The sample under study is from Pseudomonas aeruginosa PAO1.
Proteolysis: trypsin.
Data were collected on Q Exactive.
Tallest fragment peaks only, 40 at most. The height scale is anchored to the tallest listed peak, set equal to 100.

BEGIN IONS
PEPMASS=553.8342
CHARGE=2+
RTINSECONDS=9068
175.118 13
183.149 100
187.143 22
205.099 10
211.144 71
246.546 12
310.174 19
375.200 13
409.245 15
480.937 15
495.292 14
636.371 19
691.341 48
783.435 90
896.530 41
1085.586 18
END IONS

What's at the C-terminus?
The residue is lysine (K).

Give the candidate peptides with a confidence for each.
LPIFGGIVYK 99%

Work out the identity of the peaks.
{"183.149": "a2", "205.099": "int FG", "211.144": "b2", "310.174": "y2", "375.200": "int IFGG", "409.245": "y3", "636.371": "y6", "783.435": "y7", "896.530": "y8"}

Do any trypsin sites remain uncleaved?
Zero.

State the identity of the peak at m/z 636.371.
At m/z 636.371: y6, corresponding to the last 6 residues (GGIVYK), charge 1+.